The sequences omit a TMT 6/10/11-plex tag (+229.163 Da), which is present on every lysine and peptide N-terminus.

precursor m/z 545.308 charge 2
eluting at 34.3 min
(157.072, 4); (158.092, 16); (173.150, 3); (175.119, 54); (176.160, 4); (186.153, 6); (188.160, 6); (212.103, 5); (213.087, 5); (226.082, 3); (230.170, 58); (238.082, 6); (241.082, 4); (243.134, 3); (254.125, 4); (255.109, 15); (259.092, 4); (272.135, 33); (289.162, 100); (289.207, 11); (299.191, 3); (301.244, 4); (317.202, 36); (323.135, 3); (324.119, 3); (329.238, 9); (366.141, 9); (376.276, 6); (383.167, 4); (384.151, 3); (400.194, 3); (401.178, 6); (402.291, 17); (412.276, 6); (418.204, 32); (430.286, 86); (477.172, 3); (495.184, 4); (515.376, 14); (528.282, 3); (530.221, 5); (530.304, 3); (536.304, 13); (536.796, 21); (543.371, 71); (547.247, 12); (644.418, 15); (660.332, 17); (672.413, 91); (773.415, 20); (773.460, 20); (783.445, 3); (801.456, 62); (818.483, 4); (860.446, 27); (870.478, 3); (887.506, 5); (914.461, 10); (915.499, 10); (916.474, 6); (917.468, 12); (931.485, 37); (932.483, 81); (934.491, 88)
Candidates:
- SLIEENR (confidence 50%)
- SLLEENR (confidence 50%)
The I/L forms fit the peaks equally well.
Peaks accounted for, taking the likeliest candidate: 175.119 y1+; 289.162 y2+; 418.204 y3+; 547.247 y4+; 660.332 y5+; 773.415 y6+; 317.202 b1+; 430.286 b2+; 543.371 b3+; 672.413 b4+; 801.456 b5+; 915.499 b6+; 158.092 y1-NH3+; 272.135 y2-NH3+; 400.194 y3-H2O+; 401.178 y3-NH3+; 530.221 y4-NH3+; 412.276 b2-H2O+; 783.445 b5-H2O+; 289.207 a1+; 402.291 a2+; 515.376 a3+; 644.418 a4+; 773.460 a5+; 887.506 a6+; 536.304 p-H2O++; 536.796 p-NH3++; 241.082 internal EE-H2O; 243.134 internal IE; 259.092 internal EE; 230.170 intact tag

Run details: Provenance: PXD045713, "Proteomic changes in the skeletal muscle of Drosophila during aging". The analysed material came from Drosophila melanogaster. Recorded for this sample: run type: fraction series; strain: w1118; material: thorax (skeletal muscle), male; mixed conditions: age 1 week and 8 weeks; fraction: 10. The digestion used trypsin. Spectra from Orbitrap Fusion, fragmentation method HCD.